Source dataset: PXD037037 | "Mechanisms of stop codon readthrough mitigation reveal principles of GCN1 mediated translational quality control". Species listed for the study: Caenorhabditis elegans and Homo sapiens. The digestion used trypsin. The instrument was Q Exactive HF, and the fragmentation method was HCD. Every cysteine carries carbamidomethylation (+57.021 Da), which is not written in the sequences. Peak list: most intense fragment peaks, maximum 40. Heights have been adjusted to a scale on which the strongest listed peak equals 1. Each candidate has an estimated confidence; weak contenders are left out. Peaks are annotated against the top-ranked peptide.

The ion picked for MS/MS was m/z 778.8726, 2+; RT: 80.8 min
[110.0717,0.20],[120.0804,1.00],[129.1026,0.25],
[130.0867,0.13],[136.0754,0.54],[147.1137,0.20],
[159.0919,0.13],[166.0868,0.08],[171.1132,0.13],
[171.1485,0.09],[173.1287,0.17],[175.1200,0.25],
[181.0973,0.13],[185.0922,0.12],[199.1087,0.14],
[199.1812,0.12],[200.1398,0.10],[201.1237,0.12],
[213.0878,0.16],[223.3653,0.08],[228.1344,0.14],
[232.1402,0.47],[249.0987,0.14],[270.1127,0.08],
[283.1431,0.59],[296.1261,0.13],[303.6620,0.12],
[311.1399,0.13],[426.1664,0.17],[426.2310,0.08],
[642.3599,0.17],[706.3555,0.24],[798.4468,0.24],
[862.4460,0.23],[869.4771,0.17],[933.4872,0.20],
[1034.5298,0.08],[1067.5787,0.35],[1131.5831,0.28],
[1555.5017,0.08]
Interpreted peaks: imm. F (120.0804) | a2 (283.1431) | imm. Y (136.0754) | y2 (232.1402) | y11-CH4SO (1067.5787) | y11 (1131.5831) | y1 (175.1200) | y8-CH4SO (798.4468) | y6 (706.3555) | y8 (862.4460) | y9 (933.4872) | b3 (426.1664) | y6-CH4SO (642.3599) | int(DP) (213.0878) | int(AGV) (228.1344) | int(PT) (199.1087) | int(PT-H2O) (181.0973) | int(PT-CO) (171.1132) | b2 (311.1399) | int(DP-CO) (185.0922) | y10 (1034.5298)
Hits:
1) FYDPTAGVVM[Oxidation]LDGR (confident, 99%)
Formula: C69H105N17O22S
Theoretical neutral mass: 1555.7341 Da
Error: -2.2 ppm
Explained intensity: 70%
Bonds covered: 8 of 13
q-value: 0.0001
Protein's organism: Homo sapiens
Observed mass: 1555.731 Da
Order taken from the database: F1-Y2, G7-V8, V9-D12